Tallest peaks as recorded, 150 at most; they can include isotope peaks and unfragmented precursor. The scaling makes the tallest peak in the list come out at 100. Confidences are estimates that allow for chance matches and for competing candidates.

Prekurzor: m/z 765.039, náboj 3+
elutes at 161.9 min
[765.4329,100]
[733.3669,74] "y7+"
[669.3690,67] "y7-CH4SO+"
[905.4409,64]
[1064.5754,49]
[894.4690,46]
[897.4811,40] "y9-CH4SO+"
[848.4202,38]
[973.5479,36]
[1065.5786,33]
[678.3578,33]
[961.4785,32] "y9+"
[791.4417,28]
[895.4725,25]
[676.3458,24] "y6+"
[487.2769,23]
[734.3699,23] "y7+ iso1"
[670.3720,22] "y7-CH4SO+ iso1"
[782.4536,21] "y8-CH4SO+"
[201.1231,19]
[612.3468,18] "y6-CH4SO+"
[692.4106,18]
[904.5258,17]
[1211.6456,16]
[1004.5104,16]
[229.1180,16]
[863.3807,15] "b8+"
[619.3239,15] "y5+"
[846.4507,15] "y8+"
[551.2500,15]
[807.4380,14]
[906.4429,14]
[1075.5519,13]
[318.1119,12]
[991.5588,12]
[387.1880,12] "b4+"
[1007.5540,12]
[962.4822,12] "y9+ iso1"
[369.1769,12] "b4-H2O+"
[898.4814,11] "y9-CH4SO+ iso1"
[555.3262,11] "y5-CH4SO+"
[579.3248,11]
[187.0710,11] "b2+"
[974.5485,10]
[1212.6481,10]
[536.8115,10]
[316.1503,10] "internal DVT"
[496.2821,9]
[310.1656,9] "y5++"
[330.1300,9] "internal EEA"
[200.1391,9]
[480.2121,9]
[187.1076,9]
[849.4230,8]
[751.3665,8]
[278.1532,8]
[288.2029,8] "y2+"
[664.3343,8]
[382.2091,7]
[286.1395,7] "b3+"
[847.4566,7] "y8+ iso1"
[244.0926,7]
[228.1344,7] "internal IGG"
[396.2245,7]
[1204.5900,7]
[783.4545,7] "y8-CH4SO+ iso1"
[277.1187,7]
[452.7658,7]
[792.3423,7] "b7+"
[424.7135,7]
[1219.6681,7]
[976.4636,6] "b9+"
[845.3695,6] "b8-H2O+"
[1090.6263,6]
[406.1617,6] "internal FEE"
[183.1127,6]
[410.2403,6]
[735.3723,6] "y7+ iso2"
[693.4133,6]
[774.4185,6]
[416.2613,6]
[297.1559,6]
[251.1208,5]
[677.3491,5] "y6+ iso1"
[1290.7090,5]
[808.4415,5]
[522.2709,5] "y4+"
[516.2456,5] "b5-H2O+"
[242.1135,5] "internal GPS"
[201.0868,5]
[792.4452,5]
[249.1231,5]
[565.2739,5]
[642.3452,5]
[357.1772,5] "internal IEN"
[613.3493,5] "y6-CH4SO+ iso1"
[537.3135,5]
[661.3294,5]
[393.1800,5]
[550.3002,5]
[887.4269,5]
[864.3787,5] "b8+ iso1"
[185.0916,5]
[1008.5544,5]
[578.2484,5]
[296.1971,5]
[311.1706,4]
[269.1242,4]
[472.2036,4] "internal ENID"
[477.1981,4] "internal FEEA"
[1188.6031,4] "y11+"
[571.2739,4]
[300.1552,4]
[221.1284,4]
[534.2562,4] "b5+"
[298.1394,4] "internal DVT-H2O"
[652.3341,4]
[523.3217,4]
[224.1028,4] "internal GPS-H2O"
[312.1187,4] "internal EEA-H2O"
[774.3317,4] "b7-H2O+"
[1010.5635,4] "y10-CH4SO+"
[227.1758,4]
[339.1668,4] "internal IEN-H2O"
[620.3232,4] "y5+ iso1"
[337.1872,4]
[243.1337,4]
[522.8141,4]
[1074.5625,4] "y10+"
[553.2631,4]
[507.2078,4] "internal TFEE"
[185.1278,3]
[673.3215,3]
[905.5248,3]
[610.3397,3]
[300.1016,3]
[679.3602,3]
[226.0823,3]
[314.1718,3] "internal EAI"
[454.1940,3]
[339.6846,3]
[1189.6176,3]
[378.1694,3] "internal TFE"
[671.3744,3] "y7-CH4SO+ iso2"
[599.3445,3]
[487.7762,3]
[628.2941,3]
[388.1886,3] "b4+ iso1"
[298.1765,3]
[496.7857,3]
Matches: {"ADVTFEEAIENIDIGGPSM[Oxidation]LR": "99%"}
Modifications: oxidation on M19
Theoretical neutral mass: 2292.0944 Da
Share of listed intensity explained: 37%
Cleavages seen: 16 of 20
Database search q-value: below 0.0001
Protein: Bifunctional purine biosynthesis protein PurH (purH, Q8KFK6)

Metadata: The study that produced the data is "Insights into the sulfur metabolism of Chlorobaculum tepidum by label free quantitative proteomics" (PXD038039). Sample origin: Chlorobaculum tepidum TLS. Conditions of this sample: material: whole cell lysate; time: 20 hours post incubation. Digested with trypsin. Precursors were fragmented using HCD.